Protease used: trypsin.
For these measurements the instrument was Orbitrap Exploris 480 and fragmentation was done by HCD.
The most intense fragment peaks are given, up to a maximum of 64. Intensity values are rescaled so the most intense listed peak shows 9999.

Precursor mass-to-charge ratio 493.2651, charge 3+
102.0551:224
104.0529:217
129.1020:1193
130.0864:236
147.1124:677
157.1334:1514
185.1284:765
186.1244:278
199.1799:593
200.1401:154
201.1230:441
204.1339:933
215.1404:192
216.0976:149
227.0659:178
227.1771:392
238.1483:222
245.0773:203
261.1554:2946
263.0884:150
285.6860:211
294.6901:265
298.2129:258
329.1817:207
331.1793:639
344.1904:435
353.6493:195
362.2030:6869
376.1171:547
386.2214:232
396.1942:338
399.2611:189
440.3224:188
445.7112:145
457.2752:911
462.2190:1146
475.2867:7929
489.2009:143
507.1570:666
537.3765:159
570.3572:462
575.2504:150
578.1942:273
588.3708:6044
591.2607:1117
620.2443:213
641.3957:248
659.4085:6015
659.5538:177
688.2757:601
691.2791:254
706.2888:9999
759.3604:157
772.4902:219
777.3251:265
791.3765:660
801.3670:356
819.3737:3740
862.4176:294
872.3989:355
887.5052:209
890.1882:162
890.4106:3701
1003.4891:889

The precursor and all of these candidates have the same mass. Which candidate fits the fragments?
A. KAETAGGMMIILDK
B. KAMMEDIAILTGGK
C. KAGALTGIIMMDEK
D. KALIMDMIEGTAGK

The peptide is KAMMEDIAILTGGK (B). A count of matched b and y ions gives 3 for A, 20 for B, 2 for C and 3 for D.

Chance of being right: 99%
Matched peaks: 102.0551 -> immonium E, 104.0529 -> immonium M, 129.1020 -> y1-H2O, 130.0864 -> y1-NH3, 147.1124 -> y1, 157.1334 -> IA-CO internal, 185.1284 -> IA internal, 186.1244 -> y2-H2O, 199.1799 -> IL-CO internal, 200.1401 -> b2, 204.1339 -> y2, 215.1404 -> LT internal, 216.0976 -> TGG internal, 227.0659 -> ED-H2O internal, 227.1771 -> IL internal, 238.1483 -> y5++, 245.0773 -> ED internal, 261.1554 -> y3, 263.0884 -> MM internal, 285.6860 -> y6-H2O++, 294.6901 -> y6++, 298.2129 -> IAI internal, 329.1817 -> LTGG internal, 331.1793 -> b3, 344.1904 -> y4-H2O, 353.6493 -> b6++, 362.2030 -> y4, 376.1171 -> MED internal, 399.2611 -> AILT internal, 445.7112 -> b8++, 457.2752 -> y5-H2O, 462.2190 -> b4, 475.2867 -> y5, 489.2009 -> MEDI internal, 507.1570 -> MMED internal, 570.3572 -> y6-H2O, 588.3708 -> y6, 591.2607 -> b5, 641.3957 -> y7-H2O, 659.4085 -> y7, 688.2757 -> b6-H2O, 706.2888 -> b6, 772.4902 -> y8, 791.3765 -> a7, 801.3670 -> b7-H2O, 819.3737 -> b7, 862.4176 -> a8, 872.3989 -> b8-H2O, 890.4106 -> b8, 1003.4891 -> b9